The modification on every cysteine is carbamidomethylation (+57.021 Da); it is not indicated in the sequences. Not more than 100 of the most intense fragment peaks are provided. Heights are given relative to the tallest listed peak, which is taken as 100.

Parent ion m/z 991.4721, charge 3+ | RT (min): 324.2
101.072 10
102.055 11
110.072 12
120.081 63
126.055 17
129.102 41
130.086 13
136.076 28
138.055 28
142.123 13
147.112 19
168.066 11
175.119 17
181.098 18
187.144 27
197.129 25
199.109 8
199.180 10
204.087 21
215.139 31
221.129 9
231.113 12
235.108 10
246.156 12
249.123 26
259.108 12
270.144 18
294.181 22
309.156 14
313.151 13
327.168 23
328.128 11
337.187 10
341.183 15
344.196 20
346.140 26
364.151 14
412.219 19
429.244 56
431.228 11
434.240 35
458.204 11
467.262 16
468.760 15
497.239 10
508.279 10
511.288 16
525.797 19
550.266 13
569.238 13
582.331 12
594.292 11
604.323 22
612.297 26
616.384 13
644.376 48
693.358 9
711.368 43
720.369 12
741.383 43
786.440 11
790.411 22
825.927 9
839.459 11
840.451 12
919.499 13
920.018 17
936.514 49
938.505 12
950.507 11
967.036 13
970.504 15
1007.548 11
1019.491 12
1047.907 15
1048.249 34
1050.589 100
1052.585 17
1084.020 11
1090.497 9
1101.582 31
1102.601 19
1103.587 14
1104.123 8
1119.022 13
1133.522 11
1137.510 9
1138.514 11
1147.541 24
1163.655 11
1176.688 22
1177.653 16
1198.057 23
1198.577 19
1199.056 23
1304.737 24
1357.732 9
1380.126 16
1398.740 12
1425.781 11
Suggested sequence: ITFSETGAEEEEENDQLPLVHCVVAR 90%
Calculated monoisotopic mass: 2971.3869 Da | Mass error: +2.5 ppm | Intensity explained: 33% | From protein: Cation channel sperm-associated protein 4 (CATSPER4, Q7RTX7) | Location: 325-350 | Species: Homo sapiens | Order not fixed by the main ion series: I1-T2, F3-E5, A8-L17, P18-L19, C22-V24
Labelled peaks:
| m/z | ion |
|---|---|
| 175.12 | y1 |
| 246.16 | y2 |
| 604.32 | y5 |
| 741.38 | y6 |
| 840.45 | y7 |
| 1050.59 | y9 |
| 525.80 | y9^2 |
| 1119.02 | y19^2 |
| 1147.54 | y20^2 |
| 1198.06 | y21^2 |
| 215.14 | b2 |
| 412.22 | y7-NH3^2 |
| 936.51 | y8-NH3 |
| 468.76 | y8-NH3^2 |
| 197.13 | b2-H2O |
| 344.20 | b3-H2O |
| 431.23 | b4-H2O |
| 187.14 | a2 |
| 346.14 | int FSE-H2O |
| 364.15 | int FSE |
| 101.07 | immonium Q |
| 102.06 | immonium E |
| 110.07 | immonium H |
| 120.08 | immonium F |

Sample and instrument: Species of origin: Homo sapiens. Sample conditions: material: ejaculated spermatozoa. Protease: trypsin. Ion dissociation was performed by HCD.